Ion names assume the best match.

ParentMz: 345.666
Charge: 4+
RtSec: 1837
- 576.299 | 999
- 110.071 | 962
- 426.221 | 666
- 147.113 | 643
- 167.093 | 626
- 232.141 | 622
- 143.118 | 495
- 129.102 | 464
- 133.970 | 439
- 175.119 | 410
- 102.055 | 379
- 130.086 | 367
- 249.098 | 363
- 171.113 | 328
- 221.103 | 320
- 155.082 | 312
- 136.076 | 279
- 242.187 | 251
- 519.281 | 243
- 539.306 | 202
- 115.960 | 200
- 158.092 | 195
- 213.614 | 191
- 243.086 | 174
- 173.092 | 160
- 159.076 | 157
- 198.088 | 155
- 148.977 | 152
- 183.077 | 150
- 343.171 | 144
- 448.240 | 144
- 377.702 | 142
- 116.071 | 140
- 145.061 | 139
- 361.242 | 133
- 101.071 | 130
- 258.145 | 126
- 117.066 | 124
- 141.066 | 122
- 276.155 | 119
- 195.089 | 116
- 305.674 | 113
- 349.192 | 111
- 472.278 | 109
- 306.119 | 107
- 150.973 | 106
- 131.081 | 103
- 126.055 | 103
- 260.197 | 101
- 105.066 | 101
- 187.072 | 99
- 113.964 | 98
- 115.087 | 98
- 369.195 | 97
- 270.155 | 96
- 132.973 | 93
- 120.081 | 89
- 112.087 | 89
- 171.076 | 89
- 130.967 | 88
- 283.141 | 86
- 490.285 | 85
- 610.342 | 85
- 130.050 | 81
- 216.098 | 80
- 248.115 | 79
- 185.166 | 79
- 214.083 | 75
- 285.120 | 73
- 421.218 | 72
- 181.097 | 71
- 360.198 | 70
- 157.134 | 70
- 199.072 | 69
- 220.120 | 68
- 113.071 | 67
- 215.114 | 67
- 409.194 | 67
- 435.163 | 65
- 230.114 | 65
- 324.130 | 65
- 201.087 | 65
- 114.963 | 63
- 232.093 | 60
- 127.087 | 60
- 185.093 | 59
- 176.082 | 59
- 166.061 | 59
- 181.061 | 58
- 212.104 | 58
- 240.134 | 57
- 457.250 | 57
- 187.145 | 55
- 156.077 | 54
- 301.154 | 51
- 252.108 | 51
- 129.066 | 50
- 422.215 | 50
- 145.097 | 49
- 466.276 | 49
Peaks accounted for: y1 at 175.119, y2 at 232.141, y3 at 426.221, y3++ at 213.614, y4 at 539.306, y4++ at 270.155, y5 at 610.342, y5++ at 305.674, y6++ at 349.192, y7++ at 377.702, y8++ at 421.218, y10+++ at 343.171, b2 at 216.098, y1-NH3 at 158.092, y2-NH3 at 215.114, y3-NH3 at 409.194, b2-H2O at 198.088, b2-NH3 at 199.072, SGS-H2O internal at 214.083, SGS internal at 232.093, HGE-H2O internal at 306.119, HGE internal at 324.130, Q immonium at 101.071, E immonium at 102.055, H immonium at 110.071, R-NH3 immonium at 112.087
Proposed peptides:
1. SQHGESGSAIH(+57.02)GR - 90%
Modifications: carbamidomethylation on H11
Calculated monoisotopic mass: 1378.6338 Da
Species: Homo sapiens
Measured neutral mass: 1378.635 Da
Order taken from the database: S1-Q2, G4-E5

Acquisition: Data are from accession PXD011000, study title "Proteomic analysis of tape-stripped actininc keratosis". This one is from Homo sapiens. The proteins underwent trypsin digestion. Peptides were fragmented with HCD and the spectra were recorded on Q Exactive.